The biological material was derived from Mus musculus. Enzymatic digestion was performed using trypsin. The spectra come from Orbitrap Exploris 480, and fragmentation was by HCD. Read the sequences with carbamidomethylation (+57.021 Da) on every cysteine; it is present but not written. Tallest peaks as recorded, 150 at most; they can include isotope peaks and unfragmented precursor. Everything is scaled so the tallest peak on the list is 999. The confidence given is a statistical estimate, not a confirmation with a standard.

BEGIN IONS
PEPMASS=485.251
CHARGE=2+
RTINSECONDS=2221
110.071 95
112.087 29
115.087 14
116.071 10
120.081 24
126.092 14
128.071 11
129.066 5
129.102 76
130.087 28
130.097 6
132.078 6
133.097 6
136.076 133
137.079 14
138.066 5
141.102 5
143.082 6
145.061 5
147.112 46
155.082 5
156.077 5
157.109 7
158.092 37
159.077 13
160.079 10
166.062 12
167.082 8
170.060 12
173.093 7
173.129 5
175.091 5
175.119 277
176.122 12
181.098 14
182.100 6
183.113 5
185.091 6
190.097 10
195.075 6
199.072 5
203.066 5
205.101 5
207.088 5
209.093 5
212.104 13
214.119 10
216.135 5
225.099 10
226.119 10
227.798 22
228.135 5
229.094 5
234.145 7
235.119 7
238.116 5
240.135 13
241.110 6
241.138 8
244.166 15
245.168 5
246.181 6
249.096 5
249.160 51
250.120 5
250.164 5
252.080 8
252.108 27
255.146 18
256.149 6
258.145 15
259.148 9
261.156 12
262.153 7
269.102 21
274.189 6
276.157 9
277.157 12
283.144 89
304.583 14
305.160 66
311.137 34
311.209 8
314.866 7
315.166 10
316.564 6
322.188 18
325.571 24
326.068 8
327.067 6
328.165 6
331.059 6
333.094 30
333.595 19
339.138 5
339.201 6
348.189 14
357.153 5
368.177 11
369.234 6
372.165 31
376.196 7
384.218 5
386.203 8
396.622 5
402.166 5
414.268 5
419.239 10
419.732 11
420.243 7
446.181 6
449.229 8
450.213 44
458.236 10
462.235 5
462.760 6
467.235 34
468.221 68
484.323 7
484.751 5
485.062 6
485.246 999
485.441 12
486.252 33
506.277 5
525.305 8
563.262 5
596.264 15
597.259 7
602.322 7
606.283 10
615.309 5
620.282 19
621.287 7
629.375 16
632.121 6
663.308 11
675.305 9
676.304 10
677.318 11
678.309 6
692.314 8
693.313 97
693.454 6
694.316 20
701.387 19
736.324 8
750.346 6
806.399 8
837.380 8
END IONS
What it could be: {"MHVNNINK": "highly likely, 90%"}
Modified residues: none; Matched intensity: 10%; Cleavages seen: 6 of 7; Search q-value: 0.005; Protein match: N-acetylated-alpha-linked acidic dipeptidase 2 (Naalad2, Q9CZR2); Protein's organism: Mus musculus; Neutral mass: 968.487 Da; Order taken from the database: none
Assigned peaks:
- imm(H), 110.071
- y1-H2O, 129.102
- y1-NH3, 130.087
- y1, 147.112
- a2, 241.110
- y2, 261.156
- b2, 269.102
- b3, 368.177
- y7(2+), 419.732
- b5, 596.264
- y5, 602.322
- b6-NH3, 692.314
- y6, 701.387